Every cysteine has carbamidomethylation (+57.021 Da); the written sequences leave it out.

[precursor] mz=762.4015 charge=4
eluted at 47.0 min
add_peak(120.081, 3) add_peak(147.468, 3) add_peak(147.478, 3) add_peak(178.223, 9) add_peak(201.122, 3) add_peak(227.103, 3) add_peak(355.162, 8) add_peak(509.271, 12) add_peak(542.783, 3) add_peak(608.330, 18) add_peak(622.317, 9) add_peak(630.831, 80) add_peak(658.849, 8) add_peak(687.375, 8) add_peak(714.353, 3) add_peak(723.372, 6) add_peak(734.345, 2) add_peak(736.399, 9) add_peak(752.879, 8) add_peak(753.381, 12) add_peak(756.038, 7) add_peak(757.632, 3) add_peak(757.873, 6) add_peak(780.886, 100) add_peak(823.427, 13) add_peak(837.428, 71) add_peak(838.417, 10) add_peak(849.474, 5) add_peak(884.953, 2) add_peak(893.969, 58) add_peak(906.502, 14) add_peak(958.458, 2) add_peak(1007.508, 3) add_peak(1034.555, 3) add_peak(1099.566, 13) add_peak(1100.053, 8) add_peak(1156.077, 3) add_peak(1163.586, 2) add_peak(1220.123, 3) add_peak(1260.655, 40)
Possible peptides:
- TARHSVLSSYLTEDILPEQGLQVSFQK 90%
Modifications: none
Molecular formula: C135H216N36O44
Mass error: -0.1 ppm
Observed mass: 3045.577 Da
Residues whose order the peaks leave open: T1-T12, S24-K27
Annotated peaks:
mz,ion
780.886,b(14)++
630.831,y(11)++
837.428,b(15)++
893.969,b(16)++
1260.655,y(11)+
608.330,y(5)+
906.502,y(8)+
1099.566,b(20)++
509.271,y(4)+
622.317,y(11)-NH3++
736.399,y(6)+
1100.053,b(20)++ isotope
658.849,b(12)++
355.162,int. PEQ
687.375,y(12)++
723.372,b(13)++
849.474,y(7)+
1034.555,y(9)+
227.103,int. PE
1220.123,b(22)++
120.081,immonium F
714.353,b(19)+++
201.122,int. LS
542.783,b(10)-H2O++
884.953,b(16)-H2O++
1163.586,y(10)+

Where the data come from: Sample details: run type: standard; material: synthetic tryptic peptide pool. Spectra from Orbitrap Fusion ETD, fragmentation method HCD. Material: synthetic peptides.